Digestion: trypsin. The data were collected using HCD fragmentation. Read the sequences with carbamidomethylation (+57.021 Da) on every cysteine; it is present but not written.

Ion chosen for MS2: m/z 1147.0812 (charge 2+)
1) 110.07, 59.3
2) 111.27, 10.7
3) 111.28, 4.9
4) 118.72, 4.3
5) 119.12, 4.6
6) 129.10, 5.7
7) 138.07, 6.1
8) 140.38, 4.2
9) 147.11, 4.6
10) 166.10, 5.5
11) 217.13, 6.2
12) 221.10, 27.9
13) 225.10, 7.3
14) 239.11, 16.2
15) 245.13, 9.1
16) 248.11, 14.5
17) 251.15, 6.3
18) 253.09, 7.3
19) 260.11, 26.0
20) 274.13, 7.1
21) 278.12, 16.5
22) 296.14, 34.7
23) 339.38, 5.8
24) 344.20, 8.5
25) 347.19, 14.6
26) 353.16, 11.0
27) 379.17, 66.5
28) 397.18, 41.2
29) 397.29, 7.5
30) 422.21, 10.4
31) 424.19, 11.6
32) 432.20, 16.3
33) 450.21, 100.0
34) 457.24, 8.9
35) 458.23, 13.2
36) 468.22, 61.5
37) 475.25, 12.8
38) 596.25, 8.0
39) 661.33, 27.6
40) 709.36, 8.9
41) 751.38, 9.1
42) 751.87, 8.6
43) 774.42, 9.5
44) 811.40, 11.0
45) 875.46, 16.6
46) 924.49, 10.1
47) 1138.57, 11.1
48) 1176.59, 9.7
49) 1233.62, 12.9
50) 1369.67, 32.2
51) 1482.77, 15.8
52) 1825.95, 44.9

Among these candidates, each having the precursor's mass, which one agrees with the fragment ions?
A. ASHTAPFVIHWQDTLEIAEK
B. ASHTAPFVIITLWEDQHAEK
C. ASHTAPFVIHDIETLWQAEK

Option C. Number of matched b and y ions: 10 for A, 10 for B and 15 for C.

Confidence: 99%
Marked peaks: imm H = 110.07, y1-18 = 129.10, y1 = 147.11, internal PF-28 = 217.13, internal HT-18 = 221.10, internal SH = 225.10, internal HT = 239.11, internal PF = 245.13, internal IH = 251.15, internal HD = 253.09, b3-18 = 278.12, b3 = 296.14, internal PFV = 344.20, y3 = 347.19, b4-18 = 379.17, b4 = 397.18, b5-18 = 450.21, y4-18 = 457.24, y4-17 = 458.23, b5 = 468.22, y4 = 475.25, y5 = 661.33, b14-18(2+) = 751.38, y6 = 774.42, b8 = 811.40, y7 = 875.46, b9 = 924.49, precursor-17(2+) = 1138.57, b11 = 1176.59, y11 = 1369.67, y12 = 1482.77, y15 = 1825.95